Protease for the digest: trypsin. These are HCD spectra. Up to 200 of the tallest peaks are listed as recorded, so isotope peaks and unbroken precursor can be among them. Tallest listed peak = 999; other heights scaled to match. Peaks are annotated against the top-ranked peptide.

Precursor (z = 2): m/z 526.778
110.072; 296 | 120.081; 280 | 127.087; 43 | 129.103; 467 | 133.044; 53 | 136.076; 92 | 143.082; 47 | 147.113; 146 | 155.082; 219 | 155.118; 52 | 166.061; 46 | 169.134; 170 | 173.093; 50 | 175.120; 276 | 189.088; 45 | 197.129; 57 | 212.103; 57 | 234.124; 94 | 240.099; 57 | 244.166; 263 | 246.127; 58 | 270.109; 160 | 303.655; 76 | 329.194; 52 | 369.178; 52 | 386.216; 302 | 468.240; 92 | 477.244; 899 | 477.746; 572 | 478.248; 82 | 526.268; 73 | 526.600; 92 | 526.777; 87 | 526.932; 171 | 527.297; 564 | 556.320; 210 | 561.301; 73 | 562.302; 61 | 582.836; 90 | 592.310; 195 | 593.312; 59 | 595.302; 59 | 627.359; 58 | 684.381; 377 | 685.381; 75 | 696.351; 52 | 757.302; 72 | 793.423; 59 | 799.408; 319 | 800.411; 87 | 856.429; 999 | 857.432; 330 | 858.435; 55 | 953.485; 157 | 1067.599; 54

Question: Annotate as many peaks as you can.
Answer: [(175.120, "y1 +R"), (329.194, "y3 +PG"), (386.216, "y4 +G"), (556.320, "y6 +GL"), (627.359, "y7 +A"), (684.381, "y8 +G"), (799.408, "y9 +N[Deamidated]"), (856.429, "y10 +G"), (953.485, "y11 +P"), (477.244, "y11^2"), (197.129, "b2 +VP"), (369.178, "b4 +GN[Deamidated]"), (169.134, "a2"), (526.777, "prec^2"), (127.087, "internal-PG-28"), (155.082, "internal-PG"), (212.103, "internal-GPG"), (270.109, "internal-PGN[Deamidated]"), (477.746, "y11^2+i"), (478.248, "y11^2+2i"), (685.381, "y8+i"), (800.411, "y9+i"), (857.432, "y10+i"), (858.435, "y10+2i")]

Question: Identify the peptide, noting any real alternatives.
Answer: VPGN[Deamidated]GAGLGPGR
P(correct): 99%

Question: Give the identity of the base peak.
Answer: The annotation at m/z 856.429 is y10, which stands for the last 10 residues (GNGAGLGPGR), charge 1+.